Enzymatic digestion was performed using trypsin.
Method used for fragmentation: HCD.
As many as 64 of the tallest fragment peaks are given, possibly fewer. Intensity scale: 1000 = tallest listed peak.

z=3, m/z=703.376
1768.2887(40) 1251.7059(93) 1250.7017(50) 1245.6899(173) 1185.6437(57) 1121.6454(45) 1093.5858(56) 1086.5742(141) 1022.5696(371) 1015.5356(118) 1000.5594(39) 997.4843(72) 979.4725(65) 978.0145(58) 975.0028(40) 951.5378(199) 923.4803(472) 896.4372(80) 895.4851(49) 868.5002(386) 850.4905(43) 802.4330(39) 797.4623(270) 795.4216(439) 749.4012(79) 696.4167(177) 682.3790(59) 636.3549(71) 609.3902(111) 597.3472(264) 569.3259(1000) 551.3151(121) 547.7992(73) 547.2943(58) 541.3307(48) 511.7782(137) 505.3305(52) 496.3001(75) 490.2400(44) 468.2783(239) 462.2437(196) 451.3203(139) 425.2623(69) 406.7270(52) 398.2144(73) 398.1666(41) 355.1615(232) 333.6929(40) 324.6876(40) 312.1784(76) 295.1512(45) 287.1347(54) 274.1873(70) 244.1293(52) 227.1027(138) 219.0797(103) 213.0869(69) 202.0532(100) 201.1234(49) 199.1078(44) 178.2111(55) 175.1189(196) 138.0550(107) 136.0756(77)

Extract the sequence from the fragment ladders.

At charge 3+, a precursor m/z of 703.376 gives a neutral mass of 2107.106 Da.

y ions, from the C-terminus, starting at water plus a proton (19.018):
y1 175.1189: +156.1011 = R
y2 312.1784: +137.0595 = H
y3 425.2623: +113.0839 = L/I
y4 496.3001: +71.0378 = A
y5 597.3472: +101.0471 = T
y6 696.4167: +99.0695 = V
y7 797.4623: +101.0456 = T
y8 868.5002: +71.0379 = A
y9 1015.5356: +147.0354 = M(+15.99)
y10 1086.5742: +71.0386 = A
y11 1185.6437: +99.0695 = V
What is left from the last y ion to MH+: 922.47 = an unread stretch

b ladder from the N-terminus, baseline proton = 1.007:
b1 468.2783: +467.2710 = Y with the terminal +304.21
b2 569.3259: +101.0476 = T
b4 795.4216: +226.0957 = a gap that fits E + P (order open)
b5 923.4803: +128.0587 = Q
b7 1093.5858: +170.1055 = a gap that fits A + V, or G + L/I (order open)

These singly charged ions give only part of the sequence: [+304.2071]-YT[gap 226.0957]QVAM[+15.9949]ATVTALHR. Mass does not tell L from I, so L stands for either.

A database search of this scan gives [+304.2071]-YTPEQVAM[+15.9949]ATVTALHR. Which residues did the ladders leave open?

226.0957: PE, 226.095 by calculation
Calculated mass 2107.106 Da; observed 2107.106 Da.

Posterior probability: 99%
Interpreted peaks:
136.0756 → immonium Y
175.1189 → y1
199.1078 → int TP
201.1234 → int TV
219.0797 → int AM[+15.9949]
227.1027 → int PE
295.1512 → y2-NH3
312.1784 → y2
355.1615 → int PEQ
425.2623 → y3
468.2783 → b1
496.3001 → y4
541.3307 → a2
551.3151 → b2-H2O
569.3259 → b2
597.3472 → y5
696.4167 → y6
795.4216 → b4
797.4623 → y7
850.4905 → y8-H2O
868.5002 → y8
895.4851 → a5
923.4803 → b5
951.5378 → y9-CH4SO
1015.5356 → y9
1022.5696 → y10-CH4SO
1086.5742 → y10
1093.5858 → b7
1121.6454 → y11-CH4SO
1185.6437 → y11